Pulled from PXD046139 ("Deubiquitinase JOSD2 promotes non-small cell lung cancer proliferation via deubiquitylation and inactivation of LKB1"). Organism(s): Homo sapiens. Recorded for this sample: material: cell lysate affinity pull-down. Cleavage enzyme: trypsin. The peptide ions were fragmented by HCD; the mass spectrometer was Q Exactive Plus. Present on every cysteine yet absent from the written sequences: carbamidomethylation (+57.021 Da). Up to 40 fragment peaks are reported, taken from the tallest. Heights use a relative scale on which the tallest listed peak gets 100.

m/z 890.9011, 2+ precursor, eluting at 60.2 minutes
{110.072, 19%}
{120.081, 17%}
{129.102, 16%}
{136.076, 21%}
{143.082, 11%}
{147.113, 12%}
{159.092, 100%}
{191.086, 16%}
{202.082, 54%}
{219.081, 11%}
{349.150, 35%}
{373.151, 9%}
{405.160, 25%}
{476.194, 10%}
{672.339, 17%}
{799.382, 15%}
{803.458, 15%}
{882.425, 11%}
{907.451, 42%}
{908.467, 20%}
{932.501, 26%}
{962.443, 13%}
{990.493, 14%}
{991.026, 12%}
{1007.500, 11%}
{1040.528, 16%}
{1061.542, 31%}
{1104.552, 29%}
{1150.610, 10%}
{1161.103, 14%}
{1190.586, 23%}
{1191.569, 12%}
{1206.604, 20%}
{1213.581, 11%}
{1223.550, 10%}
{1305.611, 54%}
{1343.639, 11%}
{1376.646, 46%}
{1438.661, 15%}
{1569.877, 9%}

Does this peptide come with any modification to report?
Modifications to report: none.

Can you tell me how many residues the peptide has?
15 residues long.

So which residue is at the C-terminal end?
The residue is lysine (K).

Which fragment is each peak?
y1 147.11, y7 803.46, y8 932.50, y9 1061.54, y10 1190.59, y11 1305.61, y12 1376.65, b2 219.08, b3 405.16, b4 476.19, y1-H2O 129.10, a2 191.09, internal-WAD 373.15, immonium W 159.09

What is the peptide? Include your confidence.
  SMWADEEEEAETLLK (99%)

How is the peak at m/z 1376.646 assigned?
m/z 1376.646 is assigned as y12, that is, the last 12 residues (ADEEEEAETLLK), charge 1+.